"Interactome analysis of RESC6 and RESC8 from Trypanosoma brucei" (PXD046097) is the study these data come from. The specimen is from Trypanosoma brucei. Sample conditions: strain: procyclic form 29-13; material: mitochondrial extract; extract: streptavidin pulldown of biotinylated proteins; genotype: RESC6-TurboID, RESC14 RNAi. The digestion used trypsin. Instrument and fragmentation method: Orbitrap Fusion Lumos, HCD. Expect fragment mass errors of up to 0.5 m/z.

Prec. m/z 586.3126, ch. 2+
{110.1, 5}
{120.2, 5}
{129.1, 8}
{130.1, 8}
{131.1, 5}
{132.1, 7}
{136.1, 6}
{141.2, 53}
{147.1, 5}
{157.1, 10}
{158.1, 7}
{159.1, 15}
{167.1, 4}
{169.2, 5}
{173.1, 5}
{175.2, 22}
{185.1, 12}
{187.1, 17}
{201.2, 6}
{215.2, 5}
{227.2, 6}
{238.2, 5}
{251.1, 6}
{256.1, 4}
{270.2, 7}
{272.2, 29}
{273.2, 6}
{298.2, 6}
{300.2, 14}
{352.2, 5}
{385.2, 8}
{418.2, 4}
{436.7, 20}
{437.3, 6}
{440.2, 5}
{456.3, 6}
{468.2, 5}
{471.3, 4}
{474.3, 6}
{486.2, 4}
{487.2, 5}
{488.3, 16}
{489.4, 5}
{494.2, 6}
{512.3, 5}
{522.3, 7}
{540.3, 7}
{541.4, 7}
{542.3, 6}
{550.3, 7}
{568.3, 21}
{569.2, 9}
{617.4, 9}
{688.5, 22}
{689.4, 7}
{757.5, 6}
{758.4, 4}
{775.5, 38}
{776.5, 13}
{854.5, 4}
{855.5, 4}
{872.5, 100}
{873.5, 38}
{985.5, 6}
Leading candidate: LWPSAEALER, 0.99
Modified residues: none
Chemical formula: C53H82N14O16
Calculated monoisotopic mass: 1170.6033 Da
Share of listed intensity explained: 53%
Cleavages seen: 6 of 9
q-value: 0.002
Source protein: ATP-dependent RNA helicase (Tb04.1H19.1490, D6XFK8)
Location: 45-54
Precursor neutral mass: 1170.611 Da
Order not shown by the fragments: L1-W2, A7-E9
Peak identities:
y1	175.2
y4	488.3
y5	617.4
y6	688.5
y7	775.5
y8	872.5
y8++	436.7
b2	300.2
y1-H2O	157.1
y4-NH3	471.3
y7-H2O	757.5
y8-H2O	854.5
y8-NH3	855.5
a2	272.2
a4	456.3
W immonium	159.1
y4 isotope	489.4
y6 isotope	689.4
y7 isotope	776.5
y8 isotope	873.5